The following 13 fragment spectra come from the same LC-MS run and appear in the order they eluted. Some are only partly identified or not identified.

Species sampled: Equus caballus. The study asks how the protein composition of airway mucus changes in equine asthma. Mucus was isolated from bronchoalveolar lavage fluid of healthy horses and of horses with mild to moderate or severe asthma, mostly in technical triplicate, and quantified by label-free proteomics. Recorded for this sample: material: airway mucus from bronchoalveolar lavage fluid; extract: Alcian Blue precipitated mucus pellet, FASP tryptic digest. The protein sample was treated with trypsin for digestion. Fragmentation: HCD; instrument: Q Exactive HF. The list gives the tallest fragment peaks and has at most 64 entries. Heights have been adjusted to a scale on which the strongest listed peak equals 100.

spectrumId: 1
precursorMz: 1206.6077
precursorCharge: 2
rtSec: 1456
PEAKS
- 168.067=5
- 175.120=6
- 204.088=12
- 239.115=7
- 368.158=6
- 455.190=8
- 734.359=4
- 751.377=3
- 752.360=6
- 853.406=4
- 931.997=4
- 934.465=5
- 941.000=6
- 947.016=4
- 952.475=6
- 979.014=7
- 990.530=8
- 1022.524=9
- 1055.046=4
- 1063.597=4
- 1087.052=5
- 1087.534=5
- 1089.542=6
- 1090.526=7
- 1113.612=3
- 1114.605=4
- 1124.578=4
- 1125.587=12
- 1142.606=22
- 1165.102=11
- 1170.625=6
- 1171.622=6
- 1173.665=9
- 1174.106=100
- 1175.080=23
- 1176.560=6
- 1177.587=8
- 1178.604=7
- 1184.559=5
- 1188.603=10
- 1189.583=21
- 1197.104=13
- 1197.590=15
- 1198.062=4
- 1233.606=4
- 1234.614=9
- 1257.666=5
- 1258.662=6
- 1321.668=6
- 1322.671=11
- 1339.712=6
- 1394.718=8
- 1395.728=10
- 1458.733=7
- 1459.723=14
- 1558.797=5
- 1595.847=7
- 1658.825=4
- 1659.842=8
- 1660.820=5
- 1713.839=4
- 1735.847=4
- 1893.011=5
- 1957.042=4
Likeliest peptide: THESPTVTVHSGPPGM[+15.9949]LVASYAR as its M+2 isotope (uncertain, 45%); alternatively THESPTVTVHSGPP[+15.9949]GMLVASYAR as its M+2 isotope (uncertain, 45%)
Annotated peaks (top candidate):
175.120	y1
239.115	b2
368.158	b3
455.190	b4
734.359	b7-H2O
752.360	b7
853.406	b8
934.465	b9-H2O
952.475	b9
1089.542	b10
1113.612	y11-CH4SO
1170.625	y12-CH4SO
1171.622	y12-CH4SO isotope
1176.560	b11
1177.587	y11
1197.104	p-NH3(2+)
1233.606	b12
1234.614	y12
1257.666	y13-CH4SO
1258.662	y13-CH4SO isotope
1321.668	y13
1322.671	y13 isotope
1394.718	y14-CH4SO
1395.728	y14-CH4SO isotope
1458.733	y14
1658.825	y16
1659.842	y16 isotope

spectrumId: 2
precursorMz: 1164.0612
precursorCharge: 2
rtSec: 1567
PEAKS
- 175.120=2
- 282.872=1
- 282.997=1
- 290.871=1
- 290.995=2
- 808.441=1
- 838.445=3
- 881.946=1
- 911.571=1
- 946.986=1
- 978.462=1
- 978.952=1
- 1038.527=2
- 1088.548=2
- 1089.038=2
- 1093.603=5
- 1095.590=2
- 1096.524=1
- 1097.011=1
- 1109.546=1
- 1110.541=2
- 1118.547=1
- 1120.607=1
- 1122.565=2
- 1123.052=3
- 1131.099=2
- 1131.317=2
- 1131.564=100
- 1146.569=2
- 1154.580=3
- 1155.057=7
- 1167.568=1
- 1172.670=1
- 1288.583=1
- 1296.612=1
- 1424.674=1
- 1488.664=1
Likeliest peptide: LQEEM[+15.9949]VQREEAESTLQSFR as its M+1 isotope (probable, 90%)
Modifications: oxidation on M5 | Chemical formula: C96H156N28O37S | Matched intensity: 69%
Annotated peaks:
175.120	y1
838.445	y7
978.462	y16(2+)
1038.527	y9
1131.564	p-CH4SO(2+)
1167.568	y10
1288.583	b10
1296.612	y11
1424.674	b12-CH4SO
1488.664	b12

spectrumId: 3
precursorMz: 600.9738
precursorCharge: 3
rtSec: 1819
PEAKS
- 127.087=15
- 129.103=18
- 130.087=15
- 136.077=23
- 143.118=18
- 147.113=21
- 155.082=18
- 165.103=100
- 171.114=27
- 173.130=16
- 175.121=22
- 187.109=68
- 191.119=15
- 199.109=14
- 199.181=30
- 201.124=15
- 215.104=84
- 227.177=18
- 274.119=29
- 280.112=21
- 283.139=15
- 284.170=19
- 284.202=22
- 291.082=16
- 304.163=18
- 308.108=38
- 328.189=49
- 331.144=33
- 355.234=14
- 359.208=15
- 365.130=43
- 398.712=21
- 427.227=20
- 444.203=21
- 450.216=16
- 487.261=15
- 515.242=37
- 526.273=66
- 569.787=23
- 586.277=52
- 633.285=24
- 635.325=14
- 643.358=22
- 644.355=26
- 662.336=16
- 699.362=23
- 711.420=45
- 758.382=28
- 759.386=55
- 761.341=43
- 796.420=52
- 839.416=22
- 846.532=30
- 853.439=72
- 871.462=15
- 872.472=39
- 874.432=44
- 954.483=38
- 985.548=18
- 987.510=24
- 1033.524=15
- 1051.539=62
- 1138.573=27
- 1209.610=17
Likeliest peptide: FC[+57.0215]GLLASPTGPLAAC[+57.0215]HK as its M+1 isotope (secure, 99%)
Modifications: carbamidomethylation on C2 and carbamidomethylation on C15 | Chemical formula: C79H126N22O22S2 | Matched intensity: 41% | Source protein: Fc gamma binding protein (FCGBP, A0A3Q2I7S8) | Location: 1159-1175 | Protein's organism: Equus caballus
Annotated peaks:
129.103	y1-H2O
130.087	y1-NH3
147.113	y1
280.112	a2
284.170	y2
308.108	b2
331.144	internal C[+57.0215]GL
355.234	internal GLLA
365.130	b3
398.712	y7(2+)
427.227	y8(2+)
444.203	y3
515.242	y4
526.273	y10(2+)
569.787	y11(2+)
586.277	y5
662.336	b6
699.362	y6
796.420	y7
853.439	y8
954.483	y9
1033.524	y10-H2O
1051.539	y10
1138.573	y11
1209.610	y12

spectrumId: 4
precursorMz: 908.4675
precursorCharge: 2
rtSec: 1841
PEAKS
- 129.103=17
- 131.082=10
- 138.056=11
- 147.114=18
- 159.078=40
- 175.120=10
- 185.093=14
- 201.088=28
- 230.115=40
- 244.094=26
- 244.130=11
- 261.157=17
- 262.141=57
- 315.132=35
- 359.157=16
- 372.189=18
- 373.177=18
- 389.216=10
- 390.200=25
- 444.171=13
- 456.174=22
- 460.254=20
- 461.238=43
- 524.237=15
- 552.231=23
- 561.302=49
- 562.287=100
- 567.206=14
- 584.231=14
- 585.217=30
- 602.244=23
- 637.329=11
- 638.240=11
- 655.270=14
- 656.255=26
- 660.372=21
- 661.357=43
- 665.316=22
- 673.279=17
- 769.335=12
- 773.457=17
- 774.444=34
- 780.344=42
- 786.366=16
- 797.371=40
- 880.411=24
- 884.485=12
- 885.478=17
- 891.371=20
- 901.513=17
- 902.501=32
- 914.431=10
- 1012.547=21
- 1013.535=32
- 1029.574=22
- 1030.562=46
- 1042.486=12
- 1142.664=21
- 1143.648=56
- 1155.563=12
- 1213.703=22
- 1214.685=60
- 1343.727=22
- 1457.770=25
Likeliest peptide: SAAENEALQQLVTAQN[+0.9840]K (favoured, 80%); alternatively SAAENEALQQLVTAQ[+0.9840]NK (outside chance, 15%)
Source protein: Surfactant protein D (SFTPD, A0A9L0SW71) | Location: 293-309 | Protein's organism: Equus caballus
Annotated peaks (top candidate):
129.103	y1-H2O
131.082	a2
147.114	y1
159.078	b2
201.088	internal AE
230.115	b3
244.094	internal EN
244.130	y2-H2O
262.141	y2
315.132	internal AEN
359.157	b4
372.189	y3-H2O
373.177	y3-NH3
390.200	y3
456.174	b5-NH3
461.238	y4
562.287	y5
584.231	b6-H2O
585.217	b6-NH3
602.244	b6
655.270	b7-H2O
656.255	b7-NH3
661.357	y6
673.279	b7
769.335	b8-NH3
774.444	y7
786.366	b8
884.485	y8-H2O
885.478	y8-NH3
902.501	y8
914.431	b9
1012.547	y9-H2O
1013.535	y9-NH3
1030.562	y9
1042.486	b10
1143.648	y10
1155.563	b11
1214.685	y11
1343.727	y12
1457.770	y13

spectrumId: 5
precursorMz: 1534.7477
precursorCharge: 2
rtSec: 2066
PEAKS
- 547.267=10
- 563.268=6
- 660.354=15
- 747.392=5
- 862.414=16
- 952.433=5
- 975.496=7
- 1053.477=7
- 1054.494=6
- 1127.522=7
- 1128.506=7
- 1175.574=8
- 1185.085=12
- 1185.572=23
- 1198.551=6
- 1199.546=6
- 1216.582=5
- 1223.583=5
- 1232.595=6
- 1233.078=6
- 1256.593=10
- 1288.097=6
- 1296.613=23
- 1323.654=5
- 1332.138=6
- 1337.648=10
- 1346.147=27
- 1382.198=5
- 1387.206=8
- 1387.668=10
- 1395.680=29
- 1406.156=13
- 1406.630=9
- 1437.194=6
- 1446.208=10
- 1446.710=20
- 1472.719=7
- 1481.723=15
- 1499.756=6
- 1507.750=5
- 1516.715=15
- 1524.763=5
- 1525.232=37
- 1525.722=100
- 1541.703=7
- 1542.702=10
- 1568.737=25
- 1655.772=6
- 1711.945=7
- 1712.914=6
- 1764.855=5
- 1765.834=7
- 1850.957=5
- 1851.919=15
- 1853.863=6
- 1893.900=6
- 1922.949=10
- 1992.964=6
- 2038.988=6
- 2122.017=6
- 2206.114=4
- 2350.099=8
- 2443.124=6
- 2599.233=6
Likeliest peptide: QKPDGVFQEDAPVITQQMTGGFQSAEEK as its M+3 isotope (uncertain, 60%)
Annotated peaks:
563.268	y5
952.433	y9
1053.477	y10
1127.522	b10-NH3
1198.551	b11-NH3
1199.546	b11-NH3 isotope
1395.680	b26(2+)
1507.750	b14-NH3
1524.763	b14
1541.703	y14
1542.702	y14 isotope

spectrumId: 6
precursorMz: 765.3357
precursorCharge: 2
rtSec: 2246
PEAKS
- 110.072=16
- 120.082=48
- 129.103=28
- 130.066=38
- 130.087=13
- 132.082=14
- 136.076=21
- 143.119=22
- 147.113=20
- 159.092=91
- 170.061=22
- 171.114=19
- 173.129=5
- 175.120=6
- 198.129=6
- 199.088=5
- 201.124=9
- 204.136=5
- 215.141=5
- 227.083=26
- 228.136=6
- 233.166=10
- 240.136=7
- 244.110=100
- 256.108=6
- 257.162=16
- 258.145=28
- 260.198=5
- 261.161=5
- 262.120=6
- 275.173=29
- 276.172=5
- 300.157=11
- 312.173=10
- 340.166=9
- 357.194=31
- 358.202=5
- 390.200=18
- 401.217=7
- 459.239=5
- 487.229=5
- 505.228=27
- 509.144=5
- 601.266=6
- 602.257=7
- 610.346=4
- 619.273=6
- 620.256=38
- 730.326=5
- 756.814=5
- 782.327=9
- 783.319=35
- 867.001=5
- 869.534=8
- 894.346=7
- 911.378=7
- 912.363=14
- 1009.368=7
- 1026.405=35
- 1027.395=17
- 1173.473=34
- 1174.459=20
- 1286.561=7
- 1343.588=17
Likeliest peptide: WGLFNEYN[+0.9840]DDQK (probable, 95%)
Modifications: deamidation on N8 | Chemical formula: C69H92N16O24 | Error: +6.4 ppm | Matched intensity: 68%
Annotated peaks:
120.082	immonium F
129.103	y1-H2O
130.087	y1-NH3
136.076	immonium Y
143.119	internal GL-CO
147.113	y1
159.092	immonium W
171.114	internal GL
233.166	internal LF-CO
244.110	b2
257.162	y2-H2O
258.145	y2-NH3
261.161	internal LF
262.120	internal FN
275.173	y2
357.194	b3
390.200	y3
505.228	y4
620.256	y5
730.326	b6-NH3
783.319	y6
894.346	y7-H2O
912.363	y7
1026.405	y8
1173.473	y9
1286.561	y10
1343.588	y11

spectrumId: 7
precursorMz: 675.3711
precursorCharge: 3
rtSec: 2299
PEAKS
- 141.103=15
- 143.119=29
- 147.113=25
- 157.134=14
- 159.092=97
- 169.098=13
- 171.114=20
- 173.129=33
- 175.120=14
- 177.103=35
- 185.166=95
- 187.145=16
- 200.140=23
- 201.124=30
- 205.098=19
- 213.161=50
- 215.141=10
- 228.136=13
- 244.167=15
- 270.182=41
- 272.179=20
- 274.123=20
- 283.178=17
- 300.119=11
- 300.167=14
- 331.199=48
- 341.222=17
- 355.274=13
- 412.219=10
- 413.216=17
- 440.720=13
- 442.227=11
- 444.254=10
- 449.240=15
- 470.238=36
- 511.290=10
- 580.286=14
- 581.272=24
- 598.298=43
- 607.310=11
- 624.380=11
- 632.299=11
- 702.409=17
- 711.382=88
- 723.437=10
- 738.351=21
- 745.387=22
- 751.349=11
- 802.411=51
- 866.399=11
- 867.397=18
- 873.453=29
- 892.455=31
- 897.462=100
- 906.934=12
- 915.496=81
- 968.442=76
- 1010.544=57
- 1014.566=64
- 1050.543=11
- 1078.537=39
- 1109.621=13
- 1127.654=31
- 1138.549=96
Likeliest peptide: GFSPK[+57.0215]EVLVLWLQGHEK (favoured, 70%); alternatively GFSPKE[+57.0215]VLVLWLQGHEK (outside chance, 5%)
Annotated peaks (top candidate):
147.113	y1
159.092	immonium W
177.103	a2
185.166	internal VL-CO
205.098	b2
213.161	internal VL
274.123	b3-H2O
283.178	internal PK[+57.0215]
412.219	internal PK[+57.0215]E
413.216	y3
440.720	y7-NH3(2+)
449.240	y7(2+)
470.238	y4
511.290	internal PK[+57.0215]EV
580.286	y5-H2O
581.272	y5-NH3
598.298	y5
711.382	y6
802.411	b7
897.462	y7
915.496	b8
1010.544	y8
1014.566	b9
1109.621	y9
1127.654	b10

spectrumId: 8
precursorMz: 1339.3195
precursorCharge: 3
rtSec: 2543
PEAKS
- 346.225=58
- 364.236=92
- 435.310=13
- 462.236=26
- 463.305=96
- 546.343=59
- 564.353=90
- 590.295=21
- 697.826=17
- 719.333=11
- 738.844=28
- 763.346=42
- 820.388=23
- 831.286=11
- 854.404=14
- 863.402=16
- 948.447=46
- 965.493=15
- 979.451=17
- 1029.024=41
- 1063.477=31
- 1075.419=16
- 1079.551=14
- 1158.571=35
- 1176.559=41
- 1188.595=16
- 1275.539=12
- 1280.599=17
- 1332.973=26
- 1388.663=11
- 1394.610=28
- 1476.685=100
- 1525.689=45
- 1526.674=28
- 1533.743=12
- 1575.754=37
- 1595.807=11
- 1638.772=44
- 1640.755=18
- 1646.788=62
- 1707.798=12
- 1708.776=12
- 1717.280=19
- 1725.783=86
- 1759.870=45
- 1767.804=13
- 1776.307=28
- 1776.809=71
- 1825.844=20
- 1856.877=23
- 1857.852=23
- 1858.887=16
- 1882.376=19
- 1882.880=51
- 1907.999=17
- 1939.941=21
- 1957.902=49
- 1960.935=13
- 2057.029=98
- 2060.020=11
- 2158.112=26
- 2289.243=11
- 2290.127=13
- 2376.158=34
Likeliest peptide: HLIVTPSGC[+57.0215]GEQ[+0.9840]NMISMTPTVIAVHYLDQTEQWEK as its M+2 isotope (probable, 85%); alternatively HLIVTPSGC[+57.0215]GEQN[+0.9840]MISMTPTVIAVHYLDQTEQWEK as its M+2 isotope (outside chance, 5%)
Modifications: carbamidomethylation on C9 and deamidation on Q12 | Chemical formula: C175H273N45O57S3 | Matched intensity: 84% | Source protein: Complement C3 (C3, A0A9L0RG95) | Location: 1075-1109 | Protein's organism: Equus caballus
Annotated peaks (top candidate):
346.225	b3-H2O
364.236	b3
435.310	a4
462.236	y3
463.305	b4
546.343	b5-H2O
564.353	b5
590.295	y4
697.826	b13(2+)
719.333	y5
738.844	y11(2+)
763.346	b14(2+)
820.388	y6
854.404	b16-H2O(2+)
863.402	b16(2+)
948.447	y7
965.493	b9
979.451	b18(2+)
1029.024	y17(2+)
1063.477	y8
1079.551	y18(2+)
1176.559	y9
1188.595	y20(2+)
1280.599	b12
1332.973	p-NH3(3+)
1476.685	y11
1525.689	b14
1533.743	b28(2+)
1575.754	y12
1638.772	b15
1646.788	y13
1707.798	b16-H2O
1708.776	b16-NH3
1717.280	y30-NH3(2+)
1725.783	b16
1759.870	y14
1776.307	y31(2+)
1776.809	y31(2+) isotope
1825.844	y32(2+)
1882.376	y33(2+)
1882.880	y33(2+) isotope
1957.902	b18
2057.029	y17
2158.112	y18
2376.158	y20

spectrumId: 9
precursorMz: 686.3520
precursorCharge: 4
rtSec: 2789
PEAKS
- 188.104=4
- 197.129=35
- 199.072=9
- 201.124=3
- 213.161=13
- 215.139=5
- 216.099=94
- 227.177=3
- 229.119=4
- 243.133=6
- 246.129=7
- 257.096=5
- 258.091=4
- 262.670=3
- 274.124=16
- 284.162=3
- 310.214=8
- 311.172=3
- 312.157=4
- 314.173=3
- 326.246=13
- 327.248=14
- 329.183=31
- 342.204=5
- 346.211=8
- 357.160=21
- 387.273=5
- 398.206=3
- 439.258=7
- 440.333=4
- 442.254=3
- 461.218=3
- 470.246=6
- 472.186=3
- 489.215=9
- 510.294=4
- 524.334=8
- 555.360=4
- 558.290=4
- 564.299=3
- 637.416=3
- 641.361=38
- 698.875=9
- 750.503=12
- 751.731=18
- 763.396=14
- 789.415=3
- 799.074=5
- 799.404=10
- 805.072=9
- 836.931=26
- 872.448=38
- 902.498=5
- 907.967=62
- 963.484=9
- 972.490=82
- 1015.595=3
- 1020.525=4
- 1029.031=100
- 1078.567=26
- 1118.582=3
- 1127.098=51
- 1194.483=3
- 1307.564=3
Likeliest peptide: SQLC[+57.0215]PVIEAAFEDMREDLLHLVR as its M+1 isotope (secure, 99%)
Modifications: carbamidomethylation on C4 | Chemical formula: C119H193N33O37S2 | Matched intensity: 90% | Source protein: Lipid-binding serum glycoprotein N-terminal domain-containing protein (LOC106782421, A0A9L0RED1) | Location: 196-218 | Protein's organism: Equus caballus
Annotated peaks:
188.104	a2
197.129	internal PV
199.072	b2-NH3
201.124	internal DL-CO
213.161	internal VI
215.139	internal IE-CO
216.099	b2
227.177	internal LL
229.119	internal DL
243.133	internal IE
246.129	internal LC[+57.0215]-CO
258.091	internal C[+57.0215]P
262.670	y4(2+)
274.124	internal LC[+57.0215]
310.214	internal PVI
311.172	b3-H2O
312.157	b3-NH3
314.173	internal IEA
329.183	b3
342.204	internal VIE
357.160	internal C[+57.0215]PV
387.273	y3
439.258	internal PVIE
461.218	a4
470.246	internal LC[+57.0215]PV
472.186	b4-NH3
489.215	b4
510.294	internal PVIEA
524.334	y4
558.290	y13(3+)
637.416	y5
641.361	y10(2+)
698.875	y11(2+)
750.503	y6
751.731	y19(3+)
763.396	y12(2+)
805.072	y20(3+)
836.931	y13(2+)
872.448	y14(2+)
907.967	y15(2+)
963.484	y16-H2O(2+)
972.490	y16(2+)
1020.525	y17-NH3(2+)
1029.031	y17(2+)
1078.567	y18(2+)
1118.582	y19-NH3(2+)
1127.098	y19(2+)

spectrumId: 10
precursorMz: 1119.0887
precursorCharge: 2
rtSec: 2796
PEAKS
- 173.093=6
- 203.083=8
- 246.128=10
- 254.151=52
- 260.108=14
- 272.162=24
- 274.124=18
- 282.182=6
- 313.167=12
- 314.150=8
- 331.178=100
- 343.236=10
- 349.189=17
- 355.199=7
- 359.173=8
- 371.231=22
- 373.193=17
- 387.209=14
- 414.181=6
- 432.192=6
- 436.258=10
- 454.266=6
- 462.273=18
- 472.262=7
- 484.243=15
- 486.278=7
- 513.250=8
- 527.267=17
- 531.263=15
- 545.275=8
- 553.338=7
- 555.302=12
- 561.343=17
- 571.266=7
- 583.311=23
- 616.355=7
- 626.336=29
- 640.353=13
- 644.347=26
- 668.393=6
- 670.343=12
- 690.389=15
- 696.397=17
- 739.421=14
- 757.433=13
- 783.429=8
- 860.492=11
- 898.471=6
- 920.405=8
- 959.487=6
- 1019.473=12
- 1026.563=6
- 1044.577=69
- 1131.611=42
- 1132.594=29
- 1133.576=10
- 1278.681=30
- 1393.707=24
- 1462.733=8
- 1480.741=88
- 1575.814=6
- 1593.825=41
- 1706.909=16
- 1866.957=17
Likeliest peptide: ATVVC[+57.0215]LISDFSPSGLEVIW[+15.9949]K (favoured, 75%)
Annotated peaks:
173.093	b2
246.128	internal C[+57.0215]L-CO
254.151	b3-H2O
260.108	internal VC[+57.0215]
272.162	b3
274.124	internal C[+57.0215]L
331.178	y2-H2O
343.236	a4
349.189	y2
355.199	internal PSGL
371.231	b4
373.193	internal VC[+57.0215]L
387.209	internal C[+57.0215]LI
462.273	y3
472.262	internal VVC[+57.0215]L
484.243	internal PSGLE
486.278	internal VC[+57.0215]LI
513.250	b5-H2O
531.263	b5
561.343	y4
583.311	internal PSGLEV
616.355	a6
626.336	b6-H2O
644.347	b6
690.389	y5
739.421	b7-H2O
757.433	b7
860.492	y7
959.487	b9
1026.563	y9-H2O
1044.577	y9
1131.611	y10
1278.681	y11
1393.707	y12
1462.733	y13-H2O
1480.741	y13
1575.814	y14-H2O
1593.825	y14
1706.909	y15
1866.957	y16

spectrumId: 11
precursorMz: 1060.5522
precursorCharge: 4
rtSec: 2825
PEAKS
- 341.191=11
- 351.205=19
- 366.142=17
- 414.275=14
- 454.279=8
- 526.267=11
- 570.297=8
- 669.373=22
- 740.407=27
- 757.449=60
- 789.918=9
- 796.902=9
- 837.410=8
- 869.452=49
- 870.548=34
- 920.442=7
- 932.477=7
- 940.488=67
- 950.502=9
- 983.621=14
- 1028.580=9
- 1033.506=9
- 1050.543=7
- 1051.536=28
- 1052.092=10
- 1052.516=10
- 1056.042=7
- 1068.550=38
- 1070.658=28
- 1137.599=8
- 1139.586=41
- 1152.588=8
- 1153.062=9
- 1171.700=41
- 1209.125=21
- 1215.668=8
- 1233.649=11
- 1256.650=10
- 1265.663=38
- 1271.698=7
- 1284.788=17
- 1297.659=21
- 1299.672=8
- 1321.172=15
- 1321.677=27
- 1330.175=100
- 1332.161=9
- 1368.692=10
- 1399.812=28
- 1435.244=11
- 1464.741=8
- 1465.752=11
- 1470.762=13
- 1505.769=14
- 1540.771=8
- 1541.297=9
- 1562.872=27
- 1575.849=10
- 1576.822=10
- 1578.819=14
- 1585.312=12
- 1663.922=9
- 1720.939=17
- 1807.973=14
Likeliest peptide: EGISQEALHTQMLTAVQEISHLIEPLASAAQAEASQLGHK as its M+2 isotope (probable, 90%)
Modifications: none | Chemical formula: C182H298N52O62S | Matched intensity: 59% | Source protein: Talin 1 (TLN1, A0A9L0T6A2) | Location: 1691-1730 | Protein's organism: Equus caballus
Annotated peaks:
341.191	y3
454.279	y4
526.267	y10-NH3(2+)
570.297	y11(2+)
669.373	y6
740.407	y7
789.918	y16(2+)
796.902	b15-H2O(2+)
869.452	y8
940.488	y9
1050.543	y10-H2O
1051.536	y10-NH3
1068.550	y10
1139.586	y11
1152.588	b21(2+)
1209.125	b22(2+)
1256.650	b23-H2O(2+)
1265.663	b23(2+)
1297.659	y13
1299.672	b37(3+)
1321.172	b24-H2O(2+)
1321.677	b24-NH3(2+)
1330.175	b24(2+)
1368.692	y14
1435.244	b26(2+)
1464.741	y15-NH3
1465.752	y15-NH3 isotope
1470.762	b27(2+)
1505.769	b28-NH3(2+)
1540.771	b29-H2O(2+)
1541.297	b29-NH3(2+)
1576.822	b30-NH3(2+)
1578.819	y16
1585.312	b30(2+)

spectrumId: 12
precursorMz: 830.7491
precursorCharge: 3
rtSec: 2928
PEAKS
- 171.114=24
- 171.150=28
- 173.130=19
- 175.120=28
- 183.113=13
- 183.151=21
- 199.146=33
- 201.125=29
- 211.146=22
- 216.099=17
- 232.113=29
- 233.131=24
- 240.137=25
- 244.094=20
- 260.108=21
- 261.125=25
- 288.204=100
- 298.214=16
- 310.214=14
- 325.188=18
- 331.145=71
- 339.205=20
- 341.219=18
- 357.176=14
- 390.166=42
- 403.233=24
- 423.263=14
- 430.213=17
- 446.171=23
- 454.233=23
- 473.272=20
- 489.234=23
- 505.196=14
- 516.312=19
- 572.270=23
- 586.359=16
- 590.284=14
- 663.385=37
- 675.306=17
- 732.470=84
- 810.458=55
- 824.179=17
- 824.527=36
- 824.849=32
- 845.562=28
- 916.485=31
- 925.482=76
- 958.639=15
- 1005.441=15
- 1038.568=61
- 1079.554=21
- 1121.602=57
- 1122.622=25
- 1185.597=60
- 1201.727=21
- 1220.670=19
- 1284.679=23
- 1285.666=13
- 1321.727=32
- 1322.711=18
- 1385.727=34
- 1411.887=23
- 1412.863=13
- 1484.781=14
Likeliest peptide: GIC[+57.0215]VADPYEVTVM[+15.9949]LDFFIDLR as its M+1 isotope (secure, 99%)
Modifications: carbamidomethylation on C3 and oxidation on M13 | Chemical formula: C113H173N25O34S2 | Matched intensity: 49% | Source protein: Complement C3 (C3, A0A9L0RG95) | Location: 887-907 | Protein's organism: Equus caballus
Annotated peaks:
171.114	b2
175.120	y1
288.204	y2
331.145	b3
390.166	internal PYE
403.233	y3
430.213	b4
446.171	internal C[+57.0215]VAD
489.234	internal PYEV
505.196	internal DPYE
516.312	y4
590.284	internal PYEVT
663.385	y5
810.458	y6
925.482	y7
1005.441	b9
1038.568	y8
1121.602	y9-CH4SO
1185.597	y9
1220.670	y10-CH4SO
1284.679	y10
1321.727	y11-CH4SO
1385.727	y11
1484.781	y12

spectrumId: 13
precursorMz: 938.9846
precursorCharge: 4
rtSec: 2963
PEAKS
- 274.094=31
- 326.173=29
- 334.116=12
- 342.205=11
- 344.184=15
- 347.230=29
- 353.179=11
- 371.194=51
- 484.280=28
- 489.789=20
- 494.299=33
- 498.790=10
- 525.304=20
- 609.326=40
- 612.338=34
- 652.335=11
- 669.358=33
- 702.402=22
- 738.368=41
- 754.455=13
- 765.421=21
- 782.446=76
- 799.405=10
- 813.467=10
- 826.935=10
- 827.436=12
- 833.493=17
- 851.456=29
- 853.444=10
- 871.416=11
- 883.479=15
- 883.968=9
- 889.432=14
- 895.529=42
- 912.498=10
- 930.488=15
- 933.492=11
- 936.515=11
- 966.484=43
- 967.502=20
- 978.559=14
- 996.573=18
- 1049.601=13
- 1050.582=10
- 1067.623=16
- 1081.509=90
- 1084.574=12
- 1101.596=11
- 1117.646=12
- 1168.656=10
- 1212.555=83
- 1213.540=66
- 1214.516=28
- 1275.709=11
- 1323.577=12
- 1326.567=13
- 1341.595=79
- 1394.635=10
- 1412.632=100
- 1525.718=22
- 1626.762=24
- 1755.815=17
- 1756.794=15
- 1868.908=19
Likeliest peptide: LEQLQGIITATSANTELVLETLAEMDDLEDFLSK as its M+2 isotope (probable, 90%); alternatively LEQLQGIITATSAN[+0.9840]TELVLETLAEMDDLEDFLSK as its M+1 isotope (outside chance, 5%)
Modifications: none | Chemical formula: C163H268N38O60S | Matched intensity: 70% | Source protein: Inter-alpha-trypsin inhibitor heavy chain 2 (ITIH2, F7DAF6) | Location: 538-571 | Protein's organism: Equus caballus
Annotated peaks (top candidate):
326.173	internal TEL-H2O
342.205	internal ELV
344.184	internal TEL
347.230	y3
353.179	b3-H2O
371.194	b3
484.280	b4
494.299	y4
609.326	y5
612.338	b5
652.335	b6-NH3
669.358	b6
738.368	y6
765.421	b7-NH3
782.446	b7
851.456	y7
895.529	b8
966.484	y8
978.559	b9-H2O
996.573	b9
1049.601	b10-H2O
1050.582	b10-NH3
1067.623	b10
1081.509	y9
1168.656	b11
1212.555	y10
1323.577	y11-H2O
1341.595	y11
1394.635	y12-H2O
1412.632	y12
1525.718	y13
1626.762	y14
1755.815	y15
1868.908	y16